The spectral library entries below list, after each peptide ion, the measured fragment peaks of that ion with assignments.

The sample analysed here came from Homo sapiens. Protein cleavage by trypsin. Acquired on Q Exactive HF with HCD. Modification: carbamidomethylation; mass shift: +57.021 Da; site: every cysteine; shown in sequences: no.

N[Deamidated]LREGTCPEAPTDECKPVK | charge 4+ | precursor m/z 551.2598
129.103  0.41 [y1-H2O]
130.087  0.17 [y1-NH3]
133.043  0.64 [imm C(cam)]
136.076  0.07
141.102  0.08 [int. AP-CO]
147.113  0.24 [y1]
169.097  0.05 [int. AP]
169.133  0.14 [int. PV-CO]
171.113  0.10 [int. PT-CO]
175.119  0.06
197.128  0.07 [int. PV]
199.108  0.59 [int. PT]
201.123  0.26 [a2]
224.372  0.08
227.103  1.00 [int. PE]
228.133  0.06
246.181  0.06 [y2]
253.166  0.05
270.192  0.06 [int. LR]
289.133  0.12 [int. CK]
296.126  0.05 [int. PTD-H2O]
298.140  0.44 [int. PEA]
314.134  0.14 [int. PTD]
325.223  0.06 [y3-H2O]
327.665  0.07 [b6-H2O^2]
343.234  0.32 [y3]
385.219  0.12 [b3]
416.263  0.06
426.209  0.07
443.178  0.08 [int. PTDE]
443.239  0.05
456.259  0.06 [int. LREG]
471.330  0.06 [y4]
513.281  0.06
529.313  0.08
537.274  0.17 [y9^2]
539.296  0.19
556.316  0.05
557.304  0.10
571.280  0.20 [b5]
574.329  0.05
576.257  0.07
611.267  0.06 [int. PEAPTD]
626.328  0.07
628.307  0.12 [y11-H2O^2]
631.362  0.08 [y5]
644.333  0.08 [a6]
654.322  0.31 [b6-H2O]
672.330  0.39 [b6]
689.345  0.15
690.357  0.05
713.288  0.05
717.332  0.05
731.305  0.16 [int. PTDECK]
741.351  0.13
742.386  0.06 [y6-H2O]
760.398  0.16 [y6]
804.374  0.18
832.364  0.21 [b7]
875.430  0.21 [y7]
927.429  0.08
976.476  0.25 [y8]
1073.531  0.55 [y9]
1144.575  0.23 [y10]
How sure: 0.90

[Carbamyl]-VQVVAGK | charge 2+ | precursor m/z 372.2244
120.081  0.02
129.055  0.07
129.066  0.03 [int. AG]
129.103  0.37 [y1-H2O]
130.087  0.17 [y1-NH3]
136.076  0.05
143.071  0.03
143.082  0.25 [b1]
147.113  0.33 [y1]
160.109  0.04
171.114  0.04 [int. VA]
171.149  0.11 [int. VV-CO]
175.119  0.04
181.097  0.03
182.129  0.09
183.113  0.12
186.124  0.17 [y2-H2O]
187.107  0.06 [y2-NH3]
194.081  0.04
199.144  0.12 [int. VV]
199.181  0.08
200.139  0.18 [int. QV-CO]
204.135  0.68 [y2]
209.092  0.03
210.125  0.09
211.107  0.11
226.119  0.06
228.135  0.40 [int. QV]
243.146  0.02 [a2]
254.114  0.10 [b2-NH3]
255.151  0.02
257.162  0.03 [y3-H2O]
260.197  0.03
269.981  0.04
270.181  0.04 [int. VVA]
271.140  0.13 [b2]
275.137  0.04
275.172  1.00 [y3]
282.181  0.03
285.010  0.36
286.010  0.84
287.008  0.17
300.062  0.06
302.696  0.03
304.021  0.06
308.160  0.07
309.192  0.08
310.175  0.13
327.202  0.10 [int. QVV]
339.206  0.03
353.061  0.03
354.188  0.03
356.071  0.45
357.068  0.11
370.208  0.04 [b3]
374.240  0.60 [y4]
380.227  0.05
381.214  0.03
398.238  0.04 [int. QVVA]
455.258  0.02
473.309  0.54 [y5]
583.356  0.12
584.341  0.31 [y6-NH3]
601.368  0.21 [y6]
How sure: 0.90